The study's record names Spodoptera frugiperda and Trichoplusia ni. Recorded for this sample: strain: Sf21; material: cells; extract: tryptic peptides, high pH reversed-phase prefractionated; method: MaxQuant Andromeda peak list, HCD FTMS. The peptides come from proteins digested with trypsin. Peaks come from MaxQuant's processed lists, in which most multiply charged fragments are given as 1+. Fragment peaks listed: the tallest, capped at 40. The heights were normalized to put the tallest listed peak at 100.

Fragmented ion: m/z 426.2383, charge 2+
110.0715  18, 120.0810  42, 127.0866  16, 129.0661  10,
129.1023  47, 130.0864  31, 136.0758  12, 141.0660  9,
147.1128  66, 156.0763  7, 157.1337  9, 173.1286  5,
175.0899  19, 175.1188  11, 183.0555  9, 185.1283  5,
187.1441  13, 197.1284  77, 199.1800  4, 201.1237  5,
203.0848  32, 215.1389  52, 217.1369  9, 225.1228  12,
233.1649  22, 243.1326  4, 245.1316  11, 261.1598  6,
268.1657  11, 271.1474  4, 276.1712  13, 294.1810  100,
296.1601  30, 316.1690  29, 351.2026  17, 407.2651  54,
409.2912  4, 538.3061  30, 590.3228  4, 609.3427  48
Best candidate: ELAMLFK
Probability: 99%
PTMs: none
Elemental formula: C40H66N8O10S
Explained intensity: 74%
Backbone bonds with an ion: 5 of 6
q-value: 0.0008
Observed mass: 850.462 Da
Fragment annotation: 120.0810 immonium F | 129.1023 y1-H2O | 130.0864 y1-NH3 | 147.1128 y1 | 157.1337 internal LA-CO | 175.0899 internal AM-CO | 185.1283 internal LA | 203.0848 internal AM | 215.1389 a2 | 217.1369 internal ML-CO | 225.1228 b2-H2O | 233.1649 internal LF-CO | 243.1326 b2 | 245.1316 internal ML | 261.1598 internal LF | 276.1712 y2-H2O | 294.1810 y2 | 296.1601 b3-H2O | 316.1690 internal LAM | 407.2651 y3 | 538.3061 y4 | 609.3427 y5